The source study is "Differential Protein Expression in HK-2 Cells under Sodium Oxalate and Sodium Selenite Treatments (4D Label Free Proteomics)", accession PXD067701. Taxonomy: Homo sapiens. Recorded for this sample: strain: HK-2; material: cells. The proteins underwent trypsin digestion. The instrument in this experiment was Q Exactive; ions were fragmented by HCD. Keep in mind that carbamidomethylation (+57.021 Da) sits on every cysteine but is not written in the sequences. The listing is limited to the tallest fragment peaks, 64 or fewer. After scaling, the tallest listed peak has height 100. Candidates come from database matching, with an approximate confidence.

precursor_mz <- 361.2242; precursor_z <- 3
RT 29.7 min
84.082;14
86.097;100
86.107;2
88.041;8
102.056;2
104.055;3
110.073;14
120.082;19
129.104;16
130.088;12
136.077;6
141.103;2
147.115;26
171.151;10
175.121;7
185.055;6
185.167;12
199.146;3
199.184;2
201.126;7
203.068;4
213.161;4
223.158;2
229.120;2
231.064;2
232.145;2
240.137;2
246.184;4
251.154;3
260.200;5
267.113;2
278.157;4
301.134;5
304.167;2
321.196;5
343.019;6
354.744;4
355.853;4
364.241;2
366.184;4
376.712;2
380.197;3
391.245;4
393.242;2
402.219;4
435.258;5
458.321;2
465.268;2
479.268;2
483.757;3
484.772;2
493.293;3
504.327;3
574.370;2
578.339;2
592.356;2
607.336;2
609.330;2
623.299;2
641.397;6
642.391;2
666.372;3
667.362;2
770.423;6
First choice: IVVEHIIMK
Estimated confidence: very strong
Mods: none
Theoretical neutral mass: 1080.6365 Da
Precursor mass error: +13.1 ppm
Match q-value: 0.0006
Protein's organism: Homo sapiens
Observed mass: 1080.651 Da
Order not shown by the fragments: I1-V2
Matched peaks: 84.082 = Imm-K-NH3, 86.097 = Imm-L/I, 102.056 = Imm-E, 104.055 = Imm-M, 110.073 = Imm-H, 129.104 = y1-H2O, 130.088 = y1-NH3, 147.115 = y1, 171.151 = VV-CO internal, 185.167 = a2, 199.146 = VV internal, 201.126 = VE-CO internal, 213.161 = b2, 223.158 = HI-CO internal, 229.120 = VE internal, 251.154 = HI internal, 267.113 = EH internal, 278.157 = y2, 321.196 = y5^2+, 364.241 = HII internal, 366.184 = VEH internal, 376.712 = y6-H2O^2+, 380.197 = EHI internal, 391.245 = y3, 435.258 = y7^2+, 479.268 = VEHI internal, 504.327 = y4, 578.339 = b5, 641.397 = y5, 770.423 = y6